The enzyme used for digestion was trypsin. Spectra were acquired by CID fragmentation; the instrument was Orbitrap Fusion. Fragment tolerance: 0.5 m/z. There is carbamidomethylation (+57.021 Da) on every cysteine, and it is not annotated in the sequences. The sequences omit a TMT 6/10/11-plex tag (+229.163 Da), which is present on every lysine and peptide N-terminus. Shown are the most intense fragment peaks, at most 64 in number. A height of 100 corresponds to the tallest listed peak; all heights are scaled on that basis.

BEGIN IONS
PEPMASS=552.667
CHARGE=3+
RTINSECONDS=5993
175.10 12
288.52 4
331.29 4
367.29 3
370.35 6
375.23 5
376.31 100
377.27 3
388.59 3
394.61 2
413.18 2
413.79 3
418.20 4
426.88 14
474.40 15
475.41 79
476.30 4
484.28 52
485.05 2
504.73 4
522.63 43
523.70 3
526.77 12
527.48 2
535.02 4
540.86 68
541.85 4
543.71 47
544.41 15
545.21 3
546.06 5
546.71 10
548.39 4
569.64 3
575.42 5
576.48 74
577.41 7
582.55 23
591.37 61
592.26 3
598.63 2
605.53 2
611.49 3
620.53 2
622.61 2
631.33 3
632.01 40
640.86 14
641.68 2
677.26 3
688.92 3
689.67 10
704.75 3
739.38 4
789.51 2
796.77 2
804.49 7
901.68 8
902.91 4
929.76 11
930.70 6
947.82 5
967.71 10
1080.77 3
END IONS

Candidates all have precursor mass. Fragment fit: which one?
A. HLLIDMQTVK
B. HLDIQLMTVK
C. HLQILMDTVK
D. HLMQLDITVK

(D)

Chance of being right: 99%
Fragment matches: y1 = 376.31; y2 = 475.41; y3 = 576.48; y4 = 689.67; y5 = 804.49; b1 = 367.29; b3 = 611.49; b4 = 739.38; b5++ = 426.88; b6 = 967.71; b6++ = 484.28; b7 = 1080.77; b7++ = 540.86; b8++ = 591.37; b9++ = 640.86; b8-H2O++ = 582.55; b9-H2O++ = 632.01; precursor-H2O+++ = 546.71; y1 isotope = 377.27; y2 isotope = 476.30; y3 isotope = 577.41